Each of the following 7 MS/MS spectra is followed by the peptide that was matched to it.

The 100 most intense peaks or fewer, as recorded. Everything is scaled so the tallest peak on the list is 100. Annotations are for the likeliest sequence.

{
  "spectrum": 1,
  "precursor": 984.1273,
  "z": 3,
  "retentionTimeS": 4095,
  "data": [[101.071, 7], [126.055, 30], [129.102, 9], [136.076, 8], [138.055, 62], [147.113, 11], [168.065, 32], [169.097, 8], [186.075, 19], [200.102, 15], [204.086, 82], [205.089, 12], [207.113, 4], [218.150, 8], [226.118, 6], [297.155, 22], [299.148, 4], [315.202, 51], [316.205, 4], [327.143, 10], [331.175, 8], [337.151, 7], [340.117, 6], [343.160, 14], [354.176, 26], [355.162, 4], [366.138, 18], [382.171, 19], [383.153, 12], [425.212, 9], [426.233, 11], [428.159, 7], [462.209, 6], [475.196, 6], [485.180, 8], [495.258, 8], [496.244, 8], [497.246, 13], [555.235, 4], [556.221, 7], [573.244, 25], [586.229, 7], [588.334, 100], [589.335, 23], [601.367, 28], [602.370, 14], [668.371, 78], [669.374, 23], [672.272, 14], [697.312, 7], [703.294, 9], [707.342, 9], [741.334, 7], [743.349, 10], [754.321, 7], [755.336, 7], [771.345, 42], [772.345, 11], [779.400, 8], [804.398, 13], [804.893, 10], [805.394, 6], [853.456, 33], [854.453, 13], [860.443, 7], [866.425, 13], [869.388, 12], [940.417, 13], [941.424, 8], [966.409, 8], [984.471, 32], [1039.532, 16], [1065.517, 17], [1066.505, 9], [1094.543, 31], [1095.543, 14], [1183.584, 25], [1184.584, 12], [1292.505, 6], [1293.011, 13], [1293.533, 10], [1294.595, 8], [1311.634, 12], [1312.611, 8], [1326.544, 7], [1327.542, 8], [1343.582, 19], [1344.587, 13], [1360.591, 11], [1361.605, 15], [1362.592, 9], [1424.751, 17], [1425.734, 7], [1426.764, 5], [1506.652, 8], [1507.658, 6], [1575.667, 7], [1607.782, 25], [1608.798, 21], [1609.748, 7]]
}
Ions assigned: 147.113 = y1+ +K; 218.150 = y2+ +A; 315.202 = y3+ +P; 668.371 = y6+ +PQQ; 853.456 = y8+ +GQ; 1039.532 = y9+ +W; 1183.584 = y11+ +GS; 1311.634 = y12+ +Q; 1607.782 = y15+ +PAQ; 804.398 = y15++; 200.102 = b2+ +AQ; 573.244 = b6+; 741.334 = b8+ +PA; 869.388 = b9+ +Q; 1343.582 = b14+; 129.102 = y1-H2O+; 426.233 = y4-NH3+; 779.400 = y7-NH3+; 555.235 = b6-H2O+; 556.221 = b6-NH3+; 966.409 = b11-NH3+; 1326.544 = b14-NH3+; 297.155 = int. PAQ; 354.176 = int. QPQ; 425.212 = int. PAQQ; 101.071 = immonium Q; 316.205 = y3+ 13C; 669.374 = y6+ 13C; 804.893 = y15++ 13C; 805.394 = y15++ 13C2; 854.453 = y8+ 13C; 1184.584 = y11+ 13C; 1327.542 = b14-NH3+ 13C; 1344.587 = b14+ 13C; 1608.798 = y15+ 13C
Likeliest peptide: AQQGGMPAQGGM[Oxidation]NVPAQQGSWGQPQQPAK
Estimated probability: 0.99
Chemical formula: C123H192N40O41S2 | Precursor mass error: -0.3 ppm | Explained intensity: 37%

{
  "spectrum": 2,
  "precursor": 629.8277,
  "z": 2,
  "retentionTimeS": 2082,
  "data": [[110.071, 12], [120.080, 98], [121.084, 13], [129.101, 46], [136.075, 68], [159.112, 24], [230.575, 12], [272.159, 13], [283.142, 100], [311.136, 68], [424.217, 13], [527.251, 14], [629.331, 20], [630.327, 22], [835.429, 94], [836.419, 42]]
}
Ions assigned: 311.136 = b2+ +FY; 424.217 = b3+ +I; 835.429 = b7+; 129.101 = y1-H2O+; 283.142 = a2+; 120.080 = immonium F; 136.075 = immonium Y; 121.084 = immonium F 13C
Likeliest peptide: FYIPSNLGYGK
Estimated probability: 0.90
Chemical formula: C61H87N13O16 | Precursor mass error: +1.2 ppm | Explained intensity: 76%

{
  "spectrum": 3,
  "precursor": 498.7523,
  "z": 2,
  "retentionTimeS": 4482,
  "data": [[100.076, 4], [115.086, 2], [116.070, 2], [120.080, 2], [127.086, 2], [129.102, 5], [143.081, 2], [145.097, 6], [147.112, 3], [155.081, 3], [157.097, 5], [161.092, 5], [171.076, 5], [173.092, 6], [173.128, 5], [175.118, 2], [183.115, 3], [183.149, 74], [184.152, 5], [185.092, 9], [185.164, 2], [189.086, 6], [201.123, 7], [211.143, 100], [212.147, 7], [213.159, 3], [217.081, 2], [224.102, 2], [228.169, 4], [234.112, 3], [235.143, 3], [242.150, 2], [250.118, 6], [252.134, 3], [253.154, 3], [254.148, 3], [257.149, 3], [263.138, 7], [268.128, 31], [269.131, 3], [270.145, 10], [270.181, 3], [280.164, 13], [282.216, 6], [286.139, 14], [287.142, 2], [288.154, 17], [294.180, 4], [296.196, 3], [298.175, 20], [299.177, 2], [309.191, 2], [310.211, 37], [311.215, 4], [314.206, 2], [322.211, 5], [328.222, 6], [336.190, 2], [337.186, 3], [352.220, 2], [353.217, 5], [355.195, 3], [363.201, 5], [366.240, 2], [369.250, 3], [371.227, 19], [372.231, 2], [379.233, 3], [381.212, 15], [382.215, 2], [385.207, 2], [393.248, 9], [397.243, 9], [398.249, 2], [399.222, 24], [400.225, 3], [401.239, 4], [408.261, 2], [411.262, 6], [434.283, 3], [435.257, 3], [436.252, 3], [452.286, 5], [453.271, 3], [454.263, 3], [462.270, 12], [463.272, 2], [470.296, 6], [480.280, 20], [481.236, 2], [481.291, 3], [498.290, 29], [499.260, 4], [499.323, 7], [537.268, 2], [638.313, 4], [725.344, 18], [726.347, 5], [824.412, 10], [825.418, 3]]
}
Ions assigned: 147.112 = y1+ +K; 294.180 = y2+ +F; 537.268 = y4+ +NE; 638.313 = y5+ +T; 725.344 = y6+ +S; 824.412 = y7+ +V; 173.092 = b2+ +AT; 129.102 = y1-H2O+; 155.081 = b2-H2O+; 254.148 = b3-H2O+; 145.097 = a2+; 120.080 = immonium F; 726.347 = y6+ 13C; 825.418 = y7+ 13C
Likeliest peptide: ATVSTNEFK
Estimated probability: 0.90
Chemical formula: C43H69N11O16 | Precursor mass error: -2.3 ppm | Explained intensity: 10%

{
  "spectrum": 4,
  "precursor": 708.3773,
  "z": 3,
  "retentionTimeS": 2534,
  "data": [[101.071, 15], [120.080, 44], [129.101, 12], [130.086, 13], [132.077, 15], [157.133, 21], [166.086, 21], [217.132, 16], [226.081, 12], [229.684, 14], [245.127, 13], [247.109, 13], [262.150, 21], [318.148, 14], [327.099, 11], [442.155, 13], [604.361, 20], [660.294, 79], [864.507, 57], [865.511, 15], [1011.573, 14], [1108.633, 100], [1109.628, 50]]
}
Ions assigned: 604.361 = y6+; 864.507 = y8+ +FL; 1011.573 = y9+ +F; 1108.633 = y10+ +P; 247.109 = b2+ +VM[Oxidation]; 318.148 = b3+ +A; 660.294 = b6+ +IND; 129.101 = y1-H2O+; 130.086 = y1-NH3+; 217.132 = int. PF-CO; 245.127 = int. PF; 101.071 = immonium Q; 120.080 = immonium F; 865.511 = y8+ 13C; 1109.628 = y10+ 13C
Likeliest peptide: VM[Oxidation]AINDINQPFFLSSGLIK
Estimated probability: 0.90
Chemical formula: C97H155N23O28S | Precursor mass error: -1.5 ppm | Explained intensity: 79%

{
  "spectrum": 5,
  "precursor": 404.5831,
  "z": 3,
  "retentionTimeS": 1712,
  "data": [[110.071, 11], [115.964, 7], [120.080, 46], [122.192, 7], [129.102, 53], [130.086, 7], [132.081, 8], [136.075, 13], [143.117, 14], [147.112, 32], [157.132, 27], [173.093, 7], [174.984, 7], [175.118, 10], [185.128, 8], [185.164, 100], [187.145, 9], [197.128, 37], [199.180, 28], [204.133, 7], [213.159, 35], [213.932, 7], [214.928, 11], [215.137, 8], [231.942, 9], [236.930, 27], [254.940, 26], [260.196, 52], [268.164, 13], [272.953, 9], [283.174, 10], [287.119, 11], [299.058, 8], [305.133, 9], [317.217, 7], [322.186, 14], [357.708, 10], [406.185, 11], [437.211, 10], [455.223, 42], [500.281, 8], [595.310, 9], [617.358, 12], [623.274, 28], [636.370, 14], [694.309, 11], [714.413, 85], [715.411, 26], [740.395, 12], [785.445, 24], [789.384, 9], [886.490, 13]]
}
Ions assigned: 147.112 = y1+ +K; 260.196 = y2+ +I; 617.358 = y6+; 714.413 = y7+ +P; 357.708 = y7++; 785.445 = y8+ +A; 886.490 = y9+ +T; 213.159 = b2+ +VL; 129.102 = y1-H2O+; 130.086 = y1-NH3+; 185.164 = a2+; 283.174 = int. PGK; 455.223 = int. PGKGD; 715.411 = y7+ 13C
Likeliest peptide: VLLTAPGKGDIK
Estimated probability: 0.99
Chemical formula: C55H98N14O16 | Precursor mass error: -0.9 ppm | Explained intensity: 49%

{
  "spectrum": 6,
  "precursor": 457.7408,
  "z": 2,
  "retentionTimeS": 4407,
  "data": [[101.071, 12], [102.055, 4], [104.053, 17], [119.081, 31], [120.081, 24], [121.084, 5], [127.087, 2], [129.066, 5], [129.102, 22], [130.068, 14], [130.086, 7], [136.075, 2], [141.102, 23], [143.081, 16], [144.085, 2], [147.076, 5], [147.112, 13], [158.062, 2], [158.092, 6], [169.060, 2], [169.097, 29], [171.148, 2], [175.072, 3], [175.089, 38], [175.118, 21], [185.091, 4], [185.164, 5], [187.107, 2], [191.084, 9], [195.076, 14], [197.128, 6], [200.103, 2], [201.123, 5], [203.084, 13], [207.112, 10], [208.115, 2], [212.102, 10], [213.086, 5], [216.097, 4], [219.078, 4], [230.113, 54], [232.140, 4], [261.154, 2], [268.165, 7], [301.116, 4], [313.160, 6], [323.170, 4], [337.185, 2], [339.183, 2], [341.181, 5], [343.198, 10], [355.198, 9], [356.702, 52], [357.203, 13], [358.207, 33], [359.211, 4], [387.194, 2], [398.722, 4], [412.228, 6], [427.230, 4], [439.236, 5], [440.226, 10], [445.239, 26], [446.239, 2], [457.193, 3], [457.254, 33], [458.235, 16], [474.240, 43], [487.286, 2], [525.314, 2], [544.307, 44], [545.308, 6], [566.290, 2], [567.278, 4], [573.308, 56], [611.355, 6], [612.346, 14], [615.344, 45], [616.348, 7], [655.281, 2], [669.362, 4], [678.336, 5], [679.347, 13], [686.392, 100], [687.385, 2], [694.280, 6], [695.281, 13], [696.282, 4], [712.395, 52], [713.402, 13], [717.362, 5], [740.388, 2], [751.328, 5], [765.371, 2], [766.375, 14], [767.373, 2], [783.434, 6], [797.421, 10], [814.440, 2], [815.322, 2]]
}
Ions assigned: 147.112 = y1+ +K; 261.154 = y2+ +N; 358.207 = y3+ +P; 445.239 = y4+ +S; 544.307 = y5+ +V; 615.344 = y6+ +A; 712.395 = y7+ +P; 356.702 = y7++; 783.434 = y8+ +A; 203.084 = b2+ +MA; 129.102 = y1-H2O+; 130.086 = y1-NH3+; 341.181 = y3-NH3+; 427.230 = y4-H2O+; 175.089 = a2+; 268.165 = int. PAV; 355.198 = int. PAVS; 566.290 = int. PAVSPN; 104.053 = immonium M; 357.203 = y7++ 13C; 359.211 = y3+ 13C; 446.239 = y4+ 13C; 545.308 = y5+ 13C; 616.348 = y6+ 13C; 713.402 = y7+ 13C
Likeliest peptide: MAPAVSPNK
Estimated probability: 0.99
Chemical formula: C39H67N11O12S | Precursor mass error: -2.3 ppm | Explained intensity: 36%

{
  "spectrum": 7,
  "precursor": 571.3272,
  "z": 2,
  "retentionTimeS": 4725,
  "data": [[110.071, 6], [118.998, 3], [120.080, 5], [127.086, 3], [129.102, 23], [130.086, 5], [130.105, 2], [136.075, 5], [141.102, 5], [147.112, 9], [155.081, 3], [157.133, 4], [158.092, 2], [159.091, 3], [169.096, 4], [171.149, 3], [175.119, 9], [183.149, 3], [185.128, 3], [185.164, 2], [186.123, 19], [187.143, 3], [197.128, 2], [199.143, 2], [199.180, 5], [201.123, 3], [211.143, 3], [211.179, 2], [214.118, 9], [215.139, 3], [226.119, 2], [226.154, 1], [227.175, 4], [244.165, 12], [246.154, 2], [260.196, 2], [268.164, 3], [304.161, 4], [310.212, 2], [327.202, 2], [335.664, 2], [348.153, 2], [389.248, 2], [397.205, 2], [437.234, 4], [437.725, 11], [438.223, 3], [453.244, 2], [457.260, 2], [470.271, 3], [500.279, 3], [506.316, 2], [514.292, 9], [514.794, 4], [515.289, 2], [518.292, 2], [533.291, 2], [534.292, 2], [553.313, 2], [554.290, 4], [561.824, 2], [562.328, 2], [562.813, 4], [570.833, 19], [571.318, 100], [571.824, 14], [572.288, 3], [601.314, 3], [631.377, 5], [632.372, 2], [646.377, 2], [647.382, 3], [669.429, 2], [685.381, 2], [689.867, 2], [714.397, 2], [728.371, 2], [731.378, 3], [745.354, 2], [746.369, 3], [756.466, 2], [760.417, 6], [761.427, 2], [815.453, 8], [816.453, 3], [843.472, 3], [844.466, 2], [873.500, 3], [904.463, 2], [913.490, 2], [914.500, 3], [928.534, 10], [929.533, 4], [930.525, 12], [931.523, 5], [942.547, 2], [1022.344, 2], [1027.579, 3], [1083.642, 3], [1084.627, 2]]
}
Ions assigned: 147.112 = y1+ +K; 244.165 = y2+ +P; 601.314 = y5+ +LED; 714.397 = y6+ +L; 815.453 = y7+ +T; 928.534 = y8+ +I; 214.118 = b2+ +NV; 327.202 = b3+ +I; 129.102 = y1-H2O+; 130.086 = y1-NH3+; 226.154 = y2-H2O+; 186.123 = a2+; 562.328 = parent-H2O++; 562.813 = parent-NH3++; 130.105 = y1-H2O+ 13C; 816.453 = y7+ 13C; 929.533 = y8+ 13C
Likeliest peptide: NVITLLEDPK
Estimated probability: 0.99
Chemical formula: C51H88N12O17 | Precursor mass error: +0.7 ppm | Explained intensity: 23%

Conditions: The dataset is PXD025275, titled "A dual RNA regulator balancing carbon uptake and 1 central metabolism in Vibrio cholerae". The origin of the sample is Vibrio cholerae O1 biovar El Tor str. N16961. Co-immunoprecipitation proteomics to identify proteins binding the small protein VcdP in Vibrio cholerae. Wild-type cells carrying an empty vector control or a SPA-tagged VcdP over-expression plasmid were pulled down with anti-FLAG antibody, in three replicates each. Anti-FLAG co-immunoprecipitation from mid-log LB cultures; SP3 cleanup, reduction, alkylation, trypsin digestion; nanoLC on Acclaim PepMap C18 (50 cm) coupled to Q Exactive Plus; Proteome Discoverer SequestHT search. Conditions of this sample: material: cell lysate immunoprecipitate; genotype: wild type with SPA-tagged vcdP over-expression plasmid; treatment: anti-FLAG pull-down; medium: LB; time: mid-log phase. The peptides result from digestion with trypsin. How were the spectra acquired? On Q Exactive Plus, using HCD.